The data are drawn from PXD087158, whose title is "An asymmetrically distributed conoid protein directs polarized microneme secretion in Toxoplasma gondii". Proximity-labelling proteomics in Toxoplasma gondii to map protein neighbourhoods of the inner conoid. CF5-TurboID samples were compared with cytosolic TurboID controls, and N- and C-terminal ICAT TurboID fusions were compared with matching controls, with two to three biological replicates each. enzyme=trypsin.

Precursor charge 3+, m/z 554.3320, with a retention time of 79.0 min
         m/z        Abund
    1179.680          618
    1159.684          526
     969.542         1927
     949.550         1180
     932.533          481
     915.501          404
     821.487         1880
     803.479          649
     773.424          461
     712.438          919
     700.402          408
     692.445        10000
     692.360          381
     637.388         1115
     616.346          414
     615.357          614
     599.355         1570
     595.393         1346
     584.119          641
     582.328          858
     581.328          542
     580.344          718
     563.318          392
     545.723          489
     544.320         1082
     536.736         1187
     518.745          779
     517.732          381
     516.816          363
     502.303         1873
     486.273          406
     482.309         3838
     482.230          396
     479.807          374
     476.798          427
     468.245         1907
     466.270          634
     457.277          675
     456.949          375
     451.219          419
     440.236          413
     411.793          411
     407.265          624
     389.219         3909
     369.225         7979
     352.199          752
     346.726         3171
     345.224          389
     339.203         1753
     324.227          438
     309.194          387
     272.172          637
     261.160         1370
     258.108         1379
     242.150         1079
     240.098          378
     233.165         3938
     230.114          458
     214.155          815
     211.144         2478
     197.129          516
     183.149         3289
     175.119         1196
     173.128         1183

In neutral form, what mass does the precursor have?
Computed: 1659.974 Da. Method: (m/z − 1.00728) × 3.

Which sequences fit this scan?
FIQLPIQEPLLPPR
How sure: 0.99

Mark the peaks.
175.119 -> y1, 272.172 -> y2, 369.225 -> y3, 482.309 -> y4, 595.393 -> y5, 692.445 -> y6, 346.726 -> y6²⁺, 821.487 -> y7, 949.550 -> y8, 1159.684 -> y10, 580.344 -> y10²⁺, 261.160 -> b2, 389.219 -> b3, 502.303 -> b4, 599.355 -> b5, 712.438 -> b6, 969.542 -> b8, 1179.680 -> b10, 352.199 -> y3-NH3, 803.479 -> y7-H2O, 466.270 -> y8-H2O²⁺, 582.328 -> b5-NH3, 233.165 -> a2, 183.149 -> int. LP-CO, 211.144 -> int. LP, 214.155 -> int. IQ-CO, 230.114 -> int. QE-CO, 240.098 -> int. QE-H2O, 242.150 -> int. IQ, 258.108 -> int. QE, 324.227 -> int. LPI, 339.203 -> int. QLP, 468.245 -> int. PIQE

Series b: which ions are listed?
b2, b3, b4, b5, b6, b8 and b10.

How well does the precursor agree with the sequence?
Calculated m/z: 554.3310; error: +1.8 ppm.